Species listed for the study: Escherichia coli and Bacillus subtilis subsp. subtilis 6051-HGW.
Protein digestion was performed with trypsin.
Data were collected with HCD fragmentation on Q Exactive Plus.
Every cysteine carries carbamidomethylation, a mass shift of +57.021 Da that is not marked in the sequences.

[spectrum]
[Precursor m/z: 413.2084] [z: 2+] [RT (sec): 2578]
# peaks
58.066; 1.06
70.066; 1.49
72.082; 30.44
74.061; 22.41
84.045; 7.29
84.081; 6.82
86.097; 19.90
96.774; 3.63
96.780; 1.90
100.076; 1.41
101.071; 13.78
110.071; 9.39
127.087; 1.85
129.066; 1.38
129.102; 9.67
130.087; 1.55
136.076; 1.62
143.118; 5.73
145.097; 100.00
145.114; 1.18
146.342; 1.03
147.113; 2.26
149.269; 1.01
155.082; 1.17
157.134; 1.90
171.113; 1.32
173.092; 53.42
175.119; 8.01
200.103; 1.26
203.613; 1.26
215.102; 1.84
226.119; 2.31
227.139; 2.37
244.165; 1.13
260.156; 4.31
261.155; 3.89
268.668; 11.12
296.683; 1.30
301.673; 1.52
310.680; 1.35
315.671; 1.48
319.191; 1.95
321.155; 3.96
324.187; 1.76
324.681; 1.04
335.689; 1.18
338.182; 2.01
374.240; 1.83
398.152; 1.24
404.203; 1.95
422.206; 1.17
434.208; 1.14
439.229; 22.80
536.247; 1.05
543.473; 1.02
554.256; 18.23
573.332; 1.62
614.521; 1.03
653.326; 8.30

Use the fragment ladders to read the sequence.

Precursor m/z 413.2084 at 2+ works out to 824.402 Da neutral mass.

Starting from water plus a proton (19.018), the y series reads from the C-terminus:
y1 175.119: +156.101 = R
y2 338.182: +163.063 = Y
y3 439.229: +101.047 = T
y4 554.256: +115.027 = D
y5 653.326: +99.070 = V
Mass difference, last y ion to MH+: 172.08 = a gap that could be A + T

Result: [gap 172.08]VDTYR, incomplete where a mass is shown.

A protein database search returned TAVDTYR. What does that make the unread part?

172.08 = TA (calculated 172.085)
Whole peptide: calculated 824.403 Da, measured 824.402.

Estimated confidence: 99%
Peak identities: V immonium 72.082; a1 74.061; Y immonium 136.076; internal AV-CO 143.118; a2 145.097; b2-H2O 155.082; internal AV 171.113; b2 173.092; y1 175.119; internal VD 215.102; a3 244.165; y2-NH3 321.155; y2 338.182; prec-H2O++ 404.203; y3-NH3 422.206; y3 439.229; y4-H2O 536.247; y4 554.256; y5 653.326